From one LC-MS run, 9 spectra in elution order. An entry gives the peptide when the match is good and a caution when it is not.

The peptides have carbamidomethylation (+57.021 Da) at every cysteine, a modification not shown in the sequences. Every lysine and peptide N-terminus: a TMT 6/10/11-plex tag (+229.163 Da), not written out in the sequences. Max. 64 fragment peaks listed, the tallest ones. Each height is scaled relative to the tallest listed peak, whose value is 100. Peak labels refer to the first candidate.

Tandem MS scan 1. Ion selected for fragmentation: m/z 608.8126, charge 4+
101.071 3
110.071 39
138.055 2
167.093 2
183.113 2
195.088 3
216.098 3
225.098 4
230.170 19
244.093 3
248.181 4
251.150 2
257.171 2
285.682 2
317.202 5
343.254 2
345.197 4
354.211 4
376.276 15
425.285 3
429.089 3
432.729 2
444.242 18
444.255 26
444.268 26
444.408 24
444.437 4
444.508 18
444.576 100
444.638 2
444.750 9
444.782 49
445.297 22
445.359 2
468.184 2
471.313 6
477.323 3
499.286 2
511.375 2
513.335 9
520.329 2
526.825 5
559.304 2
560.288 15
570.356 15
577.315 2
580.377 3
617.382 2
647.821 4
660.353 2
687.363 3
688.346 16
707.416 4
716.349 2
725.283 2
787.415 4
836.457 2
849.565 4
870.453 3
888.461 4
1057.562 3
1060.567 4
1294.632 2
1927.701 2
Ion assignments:
y1 +K 376.276
y2 +H 513.335
y2^2 257.171
y3 +G 570.356
y3^2 285.682
y4 +H 707.416
y4^2 354.211
y5 +E 836.457
y9 1294.632
y9^2 647.821
y10^2 +H 716.349
b1 +S 317.202
b3 +QN(deam) 560.288
b4 +Q 688.346
b5 +V 787.415
b6 +T 888.461
b6-H2O 870.453
a4 660.353
int(HSQD) 468.184
immonium Q 101.071
immonium H 110.071
whole tag 230.170
Top candidate: SQN(deam)QVTIHSQDQEHGHK 0.85; SQ(deam)NQVTIHSQDQEHGHK 0.05
Calculated mass: 2431.2246 Da | Precursor error: -1.4 ppm | Protein: Semenogelin-2 (SEMG2, Q02383) | Protein positions: 326-342 | Stretches of unproven order: Q2-N3, S9-Q12

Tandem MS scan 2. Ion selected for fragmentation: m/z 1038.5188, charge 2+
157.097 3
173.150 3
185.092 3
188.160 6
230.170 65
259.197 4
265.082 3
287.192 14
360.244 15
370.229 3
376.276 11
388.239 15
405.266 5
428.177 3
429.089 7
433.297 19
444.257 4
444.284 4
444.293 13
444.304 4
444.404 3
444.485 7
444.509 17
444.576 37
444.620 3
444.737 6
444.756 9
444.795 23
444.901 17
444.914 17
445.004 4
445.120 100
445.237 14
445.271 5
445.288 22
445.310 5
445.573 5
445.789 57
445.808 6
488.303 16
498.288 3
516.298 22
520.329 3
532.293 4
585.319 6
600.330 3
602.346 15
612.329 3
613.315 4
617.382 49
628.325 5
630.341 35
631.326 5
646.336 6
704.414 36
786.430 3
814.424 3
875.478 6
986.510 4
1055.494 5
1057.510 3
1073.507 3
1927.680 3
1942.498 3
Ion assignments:
y1 +K 376.276
y2 +G 433.297
y3 +S 520.329
y4 +P 617.382
y5 +S 704.414
y7 +GN 875.478
b1 +G 287.192
b2 +T 388.239
b3 +Q 516.298
b4 +N 630.341
b8 1073.507
y8-NH3 986.510
b2-H2O 370.229
b3-H2O 498.288
b4-H2O 612.329
b4-NH3 613.315
b8-H2O 1055.494
a1 259.197
a2 360.244
a3 488.303
a4 602.346
whole tag 230.170
Top candidate: GTQNP(ox)SQDQGNSPSGK 0.40

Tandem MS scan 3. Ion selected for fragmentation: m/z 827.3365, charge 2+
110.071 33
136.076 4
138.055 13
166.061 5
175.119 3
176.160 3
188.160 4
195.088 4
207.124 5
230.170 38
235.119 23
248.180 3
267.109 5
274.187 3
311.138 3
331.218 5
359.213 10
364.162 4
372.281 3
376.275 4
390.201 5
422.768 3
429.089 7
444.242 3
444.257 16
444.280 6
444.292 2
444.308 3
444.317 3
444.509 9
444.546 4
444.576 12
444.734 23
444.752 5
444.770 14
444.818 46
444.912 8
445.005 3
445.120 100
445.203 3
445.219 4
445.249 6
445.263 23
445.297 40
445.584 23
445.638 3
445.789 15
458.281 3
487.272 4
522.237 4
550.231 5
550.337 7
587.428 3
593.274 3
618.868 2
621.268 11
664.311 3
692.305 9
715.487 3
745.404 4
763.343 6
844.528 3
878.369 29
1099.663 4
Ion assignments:
b1 +C 390.201
b2 +C 550.231
b3 +A 621.268
b4 +A 692.305
b5 +A 763.343
b6 +D 878.369
a2 522.237
a3 593.274
a4 664.311
immonium H 110.071
immonium Y 136.076
whole tag 230.170
Top candidate: CCAAADPHECYA 0.60

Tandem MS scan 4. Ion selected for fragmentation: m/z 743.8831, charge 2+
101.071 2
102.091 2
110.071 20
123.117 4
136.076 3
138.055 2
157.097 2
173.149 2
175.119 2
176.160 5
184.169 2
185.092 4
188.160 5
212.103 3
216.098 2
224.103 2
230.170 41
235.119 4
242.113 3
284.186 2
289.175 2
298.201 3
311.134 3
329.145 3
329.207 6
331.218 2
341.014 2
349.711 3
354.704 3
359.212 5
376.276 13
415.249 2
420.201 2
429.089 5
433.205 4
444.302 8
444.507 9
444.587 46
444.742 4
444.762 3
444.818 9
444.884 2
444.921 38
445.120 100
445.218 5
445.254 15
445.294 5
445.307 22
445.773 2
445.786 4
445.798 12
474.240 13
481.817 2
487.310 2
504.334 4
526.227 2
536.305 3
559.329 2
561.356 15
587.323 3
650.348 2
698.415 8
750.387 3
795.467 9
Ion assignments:
y1 +K 376.276
y2 +C 536.305
y3 +N 650.348
b1 +E 359.212
b2 +D 474.240
b3 +L 587.323
b4 +Y 750.387
a1 331.218
a3 559.329
immonium Y 136.076
whole tag 230.170
Top candidate: EDLYSNCK 0.90
Calculated mass: 1485.7539 Da | Precursor error: -1.5 ppm | Protein: Cysteine-rich secretory protein 3 (CRISP3, P54108) | Protein positions: 210-217 | Stretches of unproven order: none

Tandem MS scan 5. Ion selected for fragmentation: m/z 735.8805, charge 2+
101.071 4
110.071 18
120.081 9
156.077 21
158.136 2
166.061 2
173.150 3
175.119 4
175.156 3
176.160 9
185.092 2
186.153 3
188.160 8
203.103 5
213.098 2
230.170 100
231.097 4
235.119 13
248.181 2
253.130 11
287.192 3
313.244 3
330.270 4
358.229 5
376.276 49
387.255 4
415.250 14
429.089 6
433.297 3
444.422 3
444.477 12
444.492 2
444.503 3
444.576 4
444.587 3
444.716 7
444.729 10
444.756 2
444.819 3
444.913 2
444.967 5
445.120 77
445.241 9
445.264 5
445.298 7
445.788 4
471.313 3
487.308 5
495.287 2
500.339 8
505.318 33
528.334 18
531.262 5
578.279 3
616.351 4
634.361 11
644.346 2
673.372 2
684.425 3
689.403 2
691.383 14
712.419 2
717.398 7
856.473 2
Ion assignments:
y1 +H 156.077
y2 +P 253.130
b1 +G 287.192
b2 +Q 415.250
b3 +L 528.334
b5 +PS 712.419
b7 +GS 856.473
y2-H2O 235.119
a2 387.255
a3 500.339
a5 684.425
immonium Q 101.071
immonium H 110.071
immonium F 120.081
whole tag 230.170
Top candidate: GQLPSGSSQFPH 0.75

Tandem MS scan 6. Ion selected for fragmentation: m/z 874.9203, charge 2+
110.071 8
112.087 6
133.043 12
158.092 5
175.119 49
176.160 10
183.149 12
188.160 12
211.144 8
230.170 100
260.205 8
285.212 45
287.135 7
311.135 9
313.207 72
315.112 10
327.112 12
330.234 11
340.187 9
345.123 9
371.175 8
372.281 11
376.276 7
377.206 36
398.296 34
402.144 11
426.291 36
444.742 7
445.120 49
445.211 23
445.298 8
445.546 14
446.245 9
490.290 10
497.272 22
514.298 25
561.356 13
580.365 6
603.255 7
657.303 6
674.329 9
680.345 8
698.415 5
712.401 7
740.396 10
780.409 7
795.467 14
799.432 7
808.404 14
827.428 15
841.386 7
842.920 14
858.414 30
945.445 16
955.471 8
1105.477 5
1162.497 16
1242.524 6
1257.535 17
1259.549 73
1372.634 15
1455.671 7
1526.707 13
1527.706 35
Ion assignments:
y1 +R 175.119
y4 +PLE 514.298
y5 +C 674.329
y7 +PS 858.414
y8 +S 945.445
y9 +C 1105.477
y10 +G 1162.497
y11 +P 1259.549
y12 +L 1372.634
b1 +M(ox) 377.206
b2 +L 490.290
y1-NH3 158.092
y2-NH3 287.135
y4-NH3 497.272
y5-NH3 657.303
y7-NH3 841.386
y11-NH3 1242.524
b2-CH4SO 426.291
b4-CH4SO 580.365
b5-CH4SO 740.396
b6-CH4SO 827.428
parent-CH4SO^2 842.920
int(PGC) 315.112
int(CSP-H2O) 327.112
int(PLE) 340.187
int(CSP) 345.123
int(CPL) 371.175
int(PGCS) 402.144
immonium R-NH3 112.087
immonium C(cam) 133.043
whole tag 230.170
Top candidate: M(ox)LPGCSPSCPLER 0.99
Calculated mass: 1747.8258 Da | Precursor error: +0.1 ppm | Protein: Prostatic acid phosphatase (ACP3, P15309) | Protein positions: 343-355 | Stretches of unproven order: P7-S8, P10-E12

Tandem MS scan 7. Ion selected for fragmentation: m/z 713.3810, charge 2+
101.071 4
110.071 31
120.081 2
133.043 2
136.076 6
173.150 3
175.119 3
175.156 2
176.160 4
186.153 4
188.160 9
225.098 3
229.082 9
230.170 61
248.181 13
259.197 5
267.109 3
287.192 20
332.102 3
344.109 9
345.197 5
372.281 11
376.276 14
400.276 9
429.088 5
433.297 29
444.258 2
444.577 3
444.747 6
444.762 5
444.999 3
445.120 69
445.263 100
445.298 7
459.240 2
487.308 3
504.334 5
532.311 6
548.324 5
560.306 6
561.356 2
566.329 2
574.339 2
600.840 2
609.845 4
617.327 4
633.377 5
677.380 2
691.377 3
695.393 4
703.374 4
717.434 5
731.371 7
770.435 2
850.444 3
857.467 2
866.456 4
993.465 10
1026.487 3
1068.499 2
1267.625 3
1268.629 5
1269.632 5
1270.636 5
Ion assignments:
y1 +K 376.276
y2 +G 433.297
y3 +D 548.324
y4 +F 695.393
y6 +GN 866.456
y7 +C 1026.487
b1 +G 287.192
b2 +L 400.276
b3 +C 560.306
b4 +G 617.327
b5 +N 731.371
b7 +FD 993.465
y4-H2O 677.380
a1 259.197
a2 372.281
a3 532.311
a5 703.374
int(CGN) 332.102
immonium F 120.081
immonium C(cam) 133.043
whole tag 230.170
Top candidate: GLCGNFDGK 0.99
Calculated mass: 1424.7488 Da | Precursor error: -0.9 ppm | Protein: Mucin-6 (MUC6, Q6W4X9) | Protein positions: 174-182 | Stretches of unproven order: none

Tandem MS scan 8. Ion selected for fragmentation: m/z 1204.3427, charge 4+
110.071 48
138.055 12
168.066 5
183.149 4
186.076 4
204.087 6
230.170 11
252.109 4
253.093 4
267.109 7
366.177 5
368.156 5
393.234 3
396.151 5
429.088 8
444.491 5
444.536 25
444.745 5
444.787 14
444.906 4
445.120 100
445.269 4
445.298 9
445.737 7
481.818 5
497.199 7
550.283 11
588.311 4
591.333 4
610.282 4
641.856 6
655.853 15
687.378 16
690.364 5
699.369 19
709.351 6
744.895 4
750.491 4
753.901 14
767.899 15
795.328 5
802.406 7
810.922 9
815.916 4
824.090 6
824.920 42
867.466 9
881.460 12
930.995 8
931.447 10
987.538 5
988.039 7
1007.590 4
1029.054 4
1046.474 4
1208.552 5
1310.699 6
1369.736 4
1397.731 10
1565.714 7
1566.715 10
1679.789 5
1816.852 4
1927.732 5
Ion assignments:
y6 687.378
y7 +D 802.406
y8 +E 931.447
y10 +YN 1208.552
y13 +TQQ 1565.714
y31^2 1816.852
b1 +Y 393.234
b2 +K 750.491
b4 +QE 1007.590
b6^2 +SS 591.333
b7 +E 1310.699
b7^2 655.853
b8 +S 1397.731
b8^2 699.369
b9^2 +H 767.899
b10^2 +N 824.920
b10^3 550.283
b11^2 +I 881.460
b12^2 +V 930.995
b13^2 +I 987.538
b17^3 824.090
b8-H2O^2 690.364
b10-H2O^2 815.916
b14-H2O^2 1029.054
a8 1369.736
int(HN) 252.109
int(DH) 253.093
int(EH) 267.109
int(HEV) 366.177
int(TEH) 368.156
int(EHE) 396.151
int(TEHE) 497.199
immonium H 110.071
whole tag 230.170
b13^2 isotope 988.039
y13 isotope 1566.715
Top candidate: YKQESSESHNIVITEHEVAQDDHLTQQYNEDRNPIST with an M+1 precursor 0.65; YKQESSESHNIVITEHEVAQDDHLTQQYN(deam)EDRNPIST 0.20

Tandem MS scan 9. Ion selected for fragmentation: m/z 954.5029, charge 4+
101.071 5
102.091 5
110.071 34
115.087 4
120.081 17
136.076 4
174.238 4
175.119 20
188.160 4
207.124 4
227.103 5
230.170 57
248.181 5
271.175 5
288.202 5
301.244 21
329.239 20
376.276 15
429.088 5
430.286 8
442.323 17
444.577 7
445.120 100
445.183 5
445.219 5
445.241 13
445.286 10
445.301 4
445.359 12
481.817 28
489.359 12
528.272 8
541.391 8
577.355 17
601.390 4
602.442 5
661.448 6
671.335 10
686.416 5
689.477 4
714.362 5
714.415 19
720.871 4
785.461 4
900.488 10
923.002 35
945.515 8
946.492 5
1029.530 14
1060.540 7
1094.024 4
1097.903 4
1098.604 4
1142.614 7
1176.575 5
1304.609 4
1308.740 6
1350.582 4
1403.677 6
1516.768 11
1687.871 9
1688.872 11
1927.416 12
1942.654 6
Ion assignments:
y1 +K 376.276
y2 +L 489.359
y3 +L 602.442
y4 +S 689.477
y7 +YDM 1098.604
y9 +PL 1308.740
b2 +SL 430.286
b3 +F 577.355
b4 +H 714.415
b7^2 +PED 528.272
b10^2 +TGQ 671.335
b11^2 +V 720.871
b19-H2O^2 1176.575
a4 686.416
immonium Q 101.071
immonium H 110.071
immonium F 120.081
immonium Y 136.076
whole tag 230.170
Top candidate: SLFHPEDTGQVFQVSHSFPHPLYDMSLLK 0.90
Calculated mass: 3813.9594 Da | Precursor error: +6.0 ppm | Protein: Prostate-specific antigen (KLK3, P07288) | Protein positions: 79-107 | Stretches of unproven order: S1-L2, P5-D7, T8-Q10, F12-H20, P21-L22, Y23-M25

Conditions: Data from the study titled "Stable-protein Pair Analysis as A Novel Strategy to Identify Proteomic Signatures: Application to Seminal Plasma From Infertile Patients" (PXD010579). Sample: Homo sapiens. Cell-free seminal plasma; reduction with TCEP, alkylation with IAA, acetone precipitation, trypsin digestion; TMT 10-plex labelling, C18 clean-up; nano-LC C18 320 min gradient on LTQ-Orbitrap Velos, positive mode, top-50 HCD MS2. Sample details: material: seminal plasma. Proteolytic enzyme: trypsin. Acquisition: HCD on LTQ Orbitrap Velos.